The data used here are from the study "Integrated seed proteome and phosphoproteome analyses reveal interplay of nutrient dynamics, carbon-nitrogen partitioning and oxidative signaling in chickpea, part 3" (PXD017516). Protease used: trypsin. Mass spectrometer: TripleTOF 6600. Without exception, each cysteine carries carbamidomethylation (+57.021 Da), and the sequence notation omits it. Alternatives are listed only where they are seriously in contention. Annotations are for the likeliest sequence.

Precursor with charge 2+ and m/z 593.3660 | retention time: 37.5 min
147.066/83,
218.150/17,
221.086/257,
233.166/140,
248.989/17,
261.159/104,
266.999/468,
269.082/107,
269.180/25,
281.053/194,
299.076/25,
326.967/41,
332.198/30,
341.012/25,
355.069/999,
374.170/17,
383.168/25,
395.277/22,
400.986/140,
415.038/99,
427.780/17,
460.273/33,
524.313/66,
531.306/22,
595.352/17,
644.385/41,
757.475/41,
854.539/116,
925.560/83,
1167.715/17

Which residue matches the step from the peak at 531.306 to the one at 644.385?
The peaks are 113.079 apart, matching leucine or isoleucine (L/I) with residue mass 113.084.

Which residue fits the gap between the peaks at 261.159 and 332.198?
The interval measures 71.039 and matches alanine (A), residue mass 71.037.

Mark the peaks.
  218.150 y2 +AK
  460.273 y4 +EI
  531.306 y5 +A
  644.385 y6 +L
  757.475 y7 +I
  854.539 y8 +P
  925.560 y9 +A
  261.159 b2 +FI
  332.198 b3 +A
  524.313 b5-H2O
  233.166 a2

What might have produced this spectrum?
FIAPILAEIAK (0.99)

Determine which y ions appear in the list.
y2, y4, y5, y6, y7, y8 and y9.

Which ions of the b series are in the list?
b2 and b3.

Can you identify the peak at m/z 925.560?
At m/z 925.560 the ion is y9, which denotes the last 9 residues (APILAEIAK), charge 1+.

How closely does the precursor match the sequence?
Calculated m/z: 593.3657; error: +0.5 ppm.